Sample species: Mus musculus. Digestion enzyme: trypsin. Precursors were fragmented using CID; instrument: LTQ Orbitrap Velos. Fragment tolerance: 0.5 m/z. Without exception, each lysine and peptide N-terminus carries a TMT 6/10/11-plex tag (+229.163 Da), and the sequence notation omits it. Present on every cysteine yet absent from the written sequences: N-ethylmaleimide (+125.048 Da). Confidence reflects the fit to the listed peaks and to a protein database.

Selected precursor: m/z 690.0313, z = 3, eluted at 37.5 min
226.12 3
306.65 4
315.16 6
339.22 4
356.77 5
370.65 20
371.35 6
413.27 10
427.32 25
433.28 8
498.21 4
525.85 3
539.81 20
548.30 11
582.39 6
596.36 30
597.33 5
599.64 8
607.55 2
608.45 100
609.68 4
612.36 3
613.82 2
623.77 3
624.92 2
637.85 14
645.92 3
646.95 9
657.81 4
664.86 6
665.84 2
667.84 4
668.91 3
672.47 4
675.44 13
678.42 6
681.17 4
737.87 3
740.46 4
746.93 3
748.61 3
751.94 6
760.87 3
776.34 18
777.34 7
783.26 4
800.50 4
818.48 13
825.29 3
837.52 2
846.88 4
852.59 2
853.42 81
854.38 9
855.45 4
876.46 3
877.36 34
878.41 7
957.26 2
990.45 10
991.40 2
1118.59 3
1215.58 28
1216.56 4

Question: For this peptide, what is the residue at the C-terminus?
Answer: Lysine (K).

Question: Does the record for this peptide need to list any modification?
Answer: No.

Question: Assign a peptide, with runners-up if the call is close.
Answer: MHNQIPQITCDGK
Posterior probability: 0.99

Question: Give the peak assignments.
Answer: 306.65 b3(2+), 370.65 b4(2+), 427.32 b5(2+), 433.28 y2, 498.21 b2, 539.81 b7(2+), 548.30 y3, 596.36 b8(2+), 608.45 y8(2+), 612.36 b3, 637.85 b9-18(2+), 646.95 b9(2+), 664.86 y9(2+), 740.46 b4, 760.87 b10(2+), 776.34 y4, 777.34 y4 M+1, 818.48 b11(2+), 846.88 b12(2+), 853.42 b5, 877.36 y5, 878.41 y5 M+1, 990.45 y6, 991.40 y6 M+1, 1118.59 y7, 1215.58 y8, 1216.56 y8 M+1